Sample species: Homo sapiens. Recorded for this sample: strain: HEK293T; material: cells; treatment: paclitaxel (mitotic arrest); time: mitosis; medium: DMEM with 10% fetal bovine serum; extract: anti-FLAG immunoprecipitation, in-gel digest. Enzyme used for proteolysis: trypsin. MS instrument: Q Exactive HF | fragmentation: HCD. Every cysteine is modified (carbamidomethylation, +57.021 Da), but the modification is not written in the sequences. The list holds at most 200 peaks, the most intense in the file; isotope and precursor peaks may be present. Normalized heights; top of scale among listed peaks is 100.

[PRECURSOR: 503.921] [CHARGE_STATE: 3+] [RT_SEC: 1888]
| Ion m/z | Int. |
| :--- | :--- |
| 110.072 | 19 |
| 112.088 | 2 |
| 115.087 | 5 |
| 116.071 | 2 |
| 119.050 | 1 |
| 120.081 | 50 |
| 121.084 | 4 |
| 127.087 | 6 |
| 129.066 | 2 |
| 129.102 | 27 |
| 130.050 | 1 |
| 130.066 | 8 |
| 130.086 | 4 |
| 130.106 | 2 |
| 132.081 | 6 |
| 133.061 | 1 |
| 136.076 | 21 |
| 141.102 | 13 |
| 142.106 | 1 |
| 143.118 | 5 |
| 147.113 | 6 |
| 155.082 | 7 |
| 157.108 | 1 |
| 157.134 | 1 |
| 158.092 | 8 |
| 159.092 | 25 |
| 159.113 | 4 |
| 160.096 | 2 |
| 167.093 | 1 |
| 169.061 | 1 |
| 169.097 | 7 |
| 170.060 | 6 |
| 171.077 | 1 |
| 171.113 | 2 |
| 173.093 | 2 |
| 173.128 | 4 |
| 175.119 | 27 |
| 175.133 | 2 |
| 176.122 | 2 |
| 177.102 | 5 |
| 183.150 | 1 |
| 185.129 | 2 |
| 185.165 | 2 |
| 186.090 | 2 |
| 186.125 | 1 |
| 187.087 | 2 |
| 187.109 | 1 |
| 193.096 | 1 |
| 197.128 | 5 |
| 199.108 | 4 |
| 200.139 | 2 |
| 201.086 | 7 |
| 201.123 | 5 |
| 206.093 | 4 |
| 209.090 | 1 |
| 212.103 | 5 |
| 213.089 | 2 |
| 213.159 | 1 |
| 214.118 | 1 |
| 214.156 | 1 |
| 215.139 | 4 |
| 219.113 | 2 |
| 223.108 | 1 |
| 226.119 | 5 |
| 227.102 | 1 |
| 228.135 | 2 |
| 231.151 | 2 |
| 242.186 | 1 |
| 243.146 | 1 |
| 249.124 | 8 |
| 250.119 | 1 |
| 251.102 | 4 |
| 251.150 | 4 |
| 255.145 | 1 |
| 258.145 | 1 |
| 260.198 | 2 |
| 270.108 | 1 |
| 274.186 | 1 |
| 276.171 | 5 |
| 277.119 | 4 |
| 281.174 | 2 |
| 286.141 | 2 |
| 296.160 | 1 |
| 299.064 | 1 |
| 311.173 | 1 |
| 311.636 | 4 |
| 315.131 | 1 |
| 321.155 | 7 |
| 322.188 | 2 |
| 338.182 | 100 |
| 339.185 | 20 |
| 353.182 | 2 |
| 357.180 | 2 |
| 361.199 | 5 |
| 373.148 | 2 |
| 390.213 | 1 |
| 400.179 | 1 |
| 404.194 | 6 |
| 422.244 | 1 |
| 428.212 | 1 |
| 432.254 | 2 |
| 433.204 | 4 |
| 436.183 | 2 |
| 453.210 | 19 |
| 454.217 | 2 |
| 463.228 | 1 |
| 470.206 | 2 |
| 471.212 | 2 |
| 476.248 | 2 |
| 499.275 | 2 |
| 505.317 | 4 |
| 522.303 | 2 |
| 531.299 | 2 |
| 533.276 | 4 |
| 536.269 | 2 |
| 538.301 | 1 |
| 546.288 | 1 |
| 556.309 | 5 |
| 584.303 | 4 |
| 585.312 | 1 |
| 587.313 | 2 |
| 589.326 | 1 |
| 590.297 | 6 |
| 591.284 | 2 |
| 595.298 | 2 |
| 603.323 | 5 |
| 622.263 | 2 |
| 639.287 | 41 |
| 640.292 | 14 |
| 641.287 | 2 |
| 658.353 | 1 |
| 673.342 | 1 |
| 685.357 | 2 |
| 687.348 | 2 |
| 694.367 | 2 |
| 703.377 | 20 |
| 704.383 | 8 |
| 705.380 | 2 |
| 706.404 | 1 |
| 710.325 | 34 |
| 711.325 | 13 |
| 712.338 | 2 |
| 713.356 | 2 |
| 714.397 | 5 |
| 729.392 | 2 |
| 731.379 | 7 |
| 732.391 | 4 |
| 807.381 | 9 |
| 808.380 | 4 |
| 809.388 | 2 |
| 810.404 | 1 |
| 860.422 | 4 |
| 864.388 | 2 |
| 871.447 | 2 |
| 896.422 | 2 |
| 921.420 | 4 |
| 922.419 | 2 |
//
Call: FKEALGGPAWDYR
Probability correct: 0.99
Modified residues: none
Explained intensity: 63%
Observed mass: 1508.741 Da
Peak annotations: R-NH3 immonium 112.09; F immonium 120.08; F immonium isotope 121.08; GP-CO internal 127.09; Y immonium 136.08; PA-CO internal 141.10; PA-CO internal isotope 142.11; LG-CO internal 143.12; GP internal 155.08; y1-H2O 157.11; AL-CO internal 157.13; y1-NH3 158.09; W immonium 159.09; W immonium isotope 160.10; PA internal 169.10; LG internal 171.11; EA-CO internal 173.09; y1 175.12; y1 isotope 176.12; AL internal 185.13; EA internal 201.09; GGP internal 212.10; GPA internal 226.12; LGG internal 228.14; KE internal 258.15; b2 276.17; y4-NH3^2+ 311.64; y2-NH3 321.16; y2 338.18; y2 isotope 339.19; AWD internal 373.15; y6^2+ 404.19; y3-NH3 436.18; y3 453.21; y3 isotope 454.22; PAWD internal 470.21; PAWD internal isotope 471.21; b4 476.25; y4-NH3 622.26; y4 639.29; y4 isotope 640.29; b7 703.38; b7 isotope 704.38; y5 710.33; y5 isotope 711.33; y6 807.38; y6 isotope 808.38; y6 2nd isotope 809.39; y8 921.42; y8 isotope 922.42